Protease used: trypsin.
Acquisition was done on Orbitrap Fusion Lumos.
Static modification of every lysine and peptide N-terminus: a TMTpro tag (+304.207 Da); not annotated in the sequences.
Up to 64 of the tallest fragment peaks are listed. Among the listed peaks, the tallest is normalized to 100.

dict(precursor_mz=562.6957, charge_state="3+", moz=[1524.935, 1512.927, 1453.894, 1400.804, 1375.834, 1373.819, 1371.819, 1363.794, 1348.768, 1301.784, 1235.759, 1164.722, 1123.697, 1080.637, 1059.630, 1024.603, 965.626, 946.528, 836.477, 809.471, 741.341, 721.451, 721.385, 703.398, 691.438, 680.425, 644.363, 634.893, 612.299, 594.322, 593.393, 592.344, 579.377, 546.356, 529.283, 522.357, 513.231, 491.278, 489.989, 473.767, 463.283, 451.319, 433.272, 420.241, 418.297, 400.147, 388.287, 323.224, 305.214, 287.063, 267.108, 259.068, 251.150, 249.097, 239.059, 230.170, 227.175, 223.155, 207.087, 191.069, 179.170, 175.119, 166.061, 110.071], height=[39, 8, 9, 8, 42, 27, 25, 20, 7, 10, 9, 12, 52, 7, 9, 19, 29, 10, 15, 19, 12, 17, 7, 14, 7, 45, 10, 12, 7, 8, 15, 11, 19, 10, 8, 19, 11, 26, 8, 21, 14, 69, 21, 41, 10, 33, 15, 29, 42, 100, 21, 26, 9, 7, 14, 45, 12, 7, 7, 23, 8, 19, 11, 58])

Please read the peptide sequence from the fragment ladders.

The neutral mass of the precursor (m/z 562.6957, 3+) is 1685.065 Da.

y ions in order from the C-terminus, measured from water plus a proton (19.018):
y1 451.319: +432.301 = K(+304.21)
y2 522.357: +71.038 = A
y3 593.393: +71.036 = A
y4 721.451: +128.058 = Q
y5 836.477: +115.026 = D
How far from the last y ion to MH+? 849.60 = perhaps K(+304.21) + L/I, after taking off the terminal +304.21 (order unknown)

b-ion series, N-terminus onward, starting at 1.007 (a proton):
b1 418.297: +417.290 = L/I with the terminal +304.21
b3 965.626: +547.329 = perhaps D + K(+304.21) (order unknown)
b5 1164.722: +199.096 = perhaps A + Q (order unknown)
b6 1235.759: +71.037 = A
The last b ion falls 432.30 short of MH+ minus water, which corresponds to K(+304.21)

From b 418.297, y 836.477 and the neutral mass: 432.31 = K(+304.21)

Peptide: LKDQAAK | calculated mass: 1685.066 Da. Note that the steps do not separate L from I.

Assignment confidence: 99%
Fragment assignments:
305.214: intact tag
418.297: b1
451.319: y1
522.357: y2
593.393: y3
634.893: y6^2
721.451: y4
836.477: y5
965.626: b3
1164.722: b5
1235.759: b6